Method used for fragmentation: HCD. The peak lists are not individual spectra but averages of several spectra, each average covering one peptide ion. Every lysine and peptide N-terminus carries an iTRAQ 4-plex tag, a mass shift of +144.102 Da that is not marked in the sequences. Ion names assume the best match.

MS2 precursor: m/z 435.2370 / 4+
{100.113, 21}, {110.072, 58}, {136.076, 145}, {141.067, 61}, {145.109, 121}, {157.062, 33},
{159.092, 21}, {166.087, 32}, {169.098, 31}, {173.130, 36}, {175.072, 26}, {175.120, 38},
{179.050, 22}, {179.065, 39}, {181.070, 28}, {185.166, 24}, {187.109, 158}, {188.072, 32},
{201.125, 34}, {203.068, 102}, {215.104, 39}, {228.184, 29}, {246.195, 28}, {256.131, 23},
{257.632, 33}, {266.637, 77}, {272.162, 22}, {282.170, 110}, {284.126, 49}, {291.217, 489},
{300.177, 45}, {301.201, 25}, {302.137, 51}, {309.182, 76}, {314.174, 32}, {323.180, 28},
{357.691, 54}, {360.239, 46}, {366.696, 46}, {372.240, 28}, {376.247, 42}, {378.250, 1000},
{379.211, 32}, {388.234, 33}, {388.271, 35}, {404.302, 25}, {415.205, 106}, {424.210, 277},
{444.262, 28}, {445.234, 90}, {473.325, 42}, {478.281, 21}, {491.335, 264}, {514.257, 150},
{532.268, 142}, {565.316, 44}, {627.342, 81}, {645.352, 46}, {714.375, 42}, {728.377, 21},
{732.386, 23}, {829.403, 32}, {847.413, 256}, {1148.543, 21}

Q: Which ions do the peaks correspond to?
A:
291.217: y1 +K
378.250: y2 +S
491.335: y3 +L
282.170: b1 +H
445.234: b2 +Y
532.268: b3 +S
266.637: b3^2
645.352: b4 +I
323.180: b4^2
732.386: b5 +S
366.696: b5^2
847.413: b6 +D
424.210: b6^2
1148.543: b9 +VSD
360.239: y2-18
473.325: y3-18
514.257: b3-18
257.632: b3-18^2
627.342: b4-18
314.174: b4-18^2
714.375: b5-18
357.691: b5-18^2
829.403: b6-18
415.205: b6-18^2
169.098: internal VS-18
173.130: internal SI-28
175.072: internal SD-28
187.109: internal VS
201.125: internal SI
203.068: internal SD
215.104: internal DV
284.126: internal SDV-18
302.137: internal SDV
110.072: imm H
136.076: imm Y
145.109: whole tag

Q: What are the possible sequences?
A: HYSISDVSDVLSK - firm, 99%

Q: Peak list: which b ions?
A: b1, b2, b3, b4, b5, b6 and b9.